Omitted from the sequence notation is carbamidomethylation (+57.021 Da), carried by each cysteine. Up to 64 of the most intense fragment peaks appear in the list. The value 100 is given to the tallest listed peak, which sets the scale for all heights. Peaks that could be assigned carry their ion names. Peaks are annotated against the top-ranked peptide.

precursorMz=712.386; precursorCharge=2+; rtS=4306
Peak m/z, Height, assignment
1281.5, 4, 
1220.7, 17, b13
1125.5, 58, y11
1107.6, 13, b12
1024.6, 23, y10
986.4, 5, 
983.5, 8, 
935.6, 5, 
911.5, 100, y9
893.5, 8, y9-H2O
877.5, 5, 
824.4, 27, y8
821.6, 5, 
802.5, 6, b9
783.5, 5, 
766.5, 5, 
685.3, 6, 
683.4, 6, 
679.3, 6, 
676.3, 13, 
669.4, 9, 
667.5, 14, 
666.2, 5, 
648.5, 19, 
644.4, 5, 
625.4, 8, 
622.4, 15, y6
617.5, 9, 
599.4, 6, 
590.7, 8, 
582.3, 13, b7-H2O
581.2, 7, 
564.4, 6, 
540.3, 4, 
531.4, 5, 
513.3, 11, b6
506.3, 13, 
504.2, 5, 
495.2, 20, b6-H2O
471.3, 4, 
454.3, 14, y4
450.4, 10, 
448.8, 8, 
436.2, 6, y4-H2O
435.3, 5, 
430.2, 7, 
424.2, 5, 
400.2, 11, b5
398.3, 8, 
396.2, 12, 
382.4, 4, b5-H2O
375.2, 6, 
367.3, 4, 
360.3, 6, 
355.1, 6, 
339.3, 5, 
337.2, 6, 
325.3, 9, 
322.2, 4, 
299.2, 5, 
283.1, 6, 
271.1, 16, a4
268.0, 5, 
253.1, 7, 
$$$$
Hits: {"AAGVTISDSPAHLGK": "confident, 99%"}
Modified residues: none; Formula: C61H102N18O21; Theoretical neutral mass: 1422.7467 Da; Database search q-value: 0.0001; Measured neutral mass: 1422.757 Da

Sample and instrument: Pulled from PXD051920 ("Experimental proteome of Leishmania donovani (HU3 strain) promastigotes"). Sample from Leishmania donovani. Sample details: strain: HU3; material: promastigote cells; time: mid-logarithmic growth phase; medium: RPMI with 10% fetal bovine serum and hemin. The proteins underwent trypsin digestion. Analysis was carried out on LTQ Orbitrap Velos. The fragment scans are low resolution (about ±0.5 m/z).